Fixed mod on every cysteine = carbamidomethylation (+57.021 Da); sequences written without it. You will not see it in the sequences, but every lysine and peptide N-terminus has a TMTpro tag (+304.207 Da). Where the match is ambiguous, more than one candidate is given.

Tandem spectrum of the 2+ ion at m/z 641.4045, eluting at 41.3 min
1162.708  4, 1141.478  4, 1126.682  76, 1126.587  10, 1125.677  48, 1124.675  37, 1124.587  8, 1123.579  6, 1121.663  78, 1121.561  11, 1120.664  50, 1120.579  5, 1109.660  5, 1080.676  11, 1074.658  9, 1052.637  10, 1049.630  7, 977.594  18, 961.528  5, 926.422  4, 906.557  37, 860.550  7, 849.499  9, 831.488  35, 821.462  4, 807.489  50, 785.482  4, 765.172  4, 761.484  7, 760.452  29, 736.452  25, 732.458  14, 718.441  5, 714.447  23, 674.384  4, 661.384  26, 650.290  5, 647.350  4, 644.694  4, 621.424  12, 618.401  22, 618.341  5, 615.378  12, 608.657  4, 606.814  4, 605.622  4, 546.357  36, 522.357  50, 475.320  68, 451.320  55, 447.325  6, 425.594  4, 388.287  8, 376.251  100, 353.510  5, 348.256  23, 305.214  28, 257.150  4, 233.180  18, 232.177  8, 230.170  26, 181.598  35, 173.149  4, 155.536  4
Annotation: y1 at 451.32; y2 at 522.36; y3 at 621.42; y4 at 736.45; y5 at 807.49; y6 at 906.56; b1 at 376.25; b2 at 475.32; b3 at 546.36; b4 at 661.38; b5 at 760.45; b6 at 831.49; y4-H2O at 718.44; a1 at 348.26; a2 at 447.33; a5 at 732.46; cleaved tag at 305.21
Potential peptides: {"AVAS(+27.99)VAK": 0.90}
Mods: formylation on S4
Elemental formula: C45[13C]14H102N10[15N]4O16
Monoisotopic mass: 1280.7949 Da
Cleavages seen: 6 of 6
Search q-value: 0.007
Organism: Mus musculus
Observed mass: 1280.794 Da

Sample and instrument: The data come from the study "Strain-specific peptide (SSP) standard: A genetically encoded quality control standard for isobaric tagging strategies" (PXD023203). Source organism: Mus musculus. A TMTpro 16-plex reference sample built from liver proteomes of eight genetically divergent mouse strains serves as a standard to measure reporter-ion interference, using peptides carrying strain-specific missense variants. The same mixed standard was injected in triplicate with three acquisition methods (high-resolution MS2, SPS-MS3, real-time-search MS3), each with and without FAIMS ion mobility. Sample conditions: material: liver; mixed channels: liver from 8 mouse strains (129S1/SvImJ, A/J, C57BL/6J, CAST/EiJ, NOD/ShiLtJ, NZO/HlLtJ, PWK/PhJ, WSB/EiJ). enzyme=trypsin. Spectra from Orbitrap Eclipse, fragmentation method HCD.